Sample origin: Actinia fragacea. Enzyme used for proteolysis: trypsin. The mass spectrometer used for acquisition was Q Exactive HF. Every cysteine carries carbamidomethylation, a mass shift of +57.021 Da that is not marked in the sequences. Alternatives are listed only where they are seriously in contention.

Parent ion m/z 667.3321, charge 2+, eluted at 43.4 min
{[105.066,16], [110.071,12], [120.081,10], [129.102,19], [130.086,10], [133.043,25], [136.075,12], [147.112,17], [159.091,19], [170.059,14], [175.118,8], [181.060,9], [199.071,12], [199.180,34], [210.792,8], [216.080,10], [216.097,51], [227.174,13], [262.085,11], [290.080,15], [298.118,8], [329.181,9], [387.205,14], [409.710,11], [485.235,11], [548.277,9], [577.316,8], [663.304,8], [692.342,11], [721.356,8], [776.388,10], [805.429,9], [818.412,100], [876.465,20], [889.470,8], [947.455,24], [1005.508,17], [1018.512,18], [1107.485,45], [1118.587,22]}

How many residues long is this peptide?
The peptide is 11 residues long.

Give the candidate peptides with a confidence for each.
LLCEPTATWSR
Conf.: high, 99%

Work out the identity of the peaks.
* 133.043 = Imm-C(cam)
* 159.091 = Imm-W
* 175.118 = y1
* 199.180 = a2
* 227.174 = b2
* 387.205 = b3
* 409.710 = y7++
* 721.356 = y6
* 818.412 = y7
* 947.455 = y8
* 1107.485 = y9

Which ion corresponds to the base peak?
Assignment for m/z 818.412: y7, i.e. the last 7 residues (PTATWSR), charge 1+.

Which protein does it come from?
Exportin-2 (LOC116290462, A0A6P8HKY8, Actinia tenebrosa), residues 845 to 855.

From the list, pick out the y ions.
y1, y6, y7, y8 and y9.

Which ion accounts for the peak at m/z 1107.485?
The ion y9 gives the peak at m/z 1107.485; it corresponds to the last 9 residues (CEPTATWSR), charge 1+.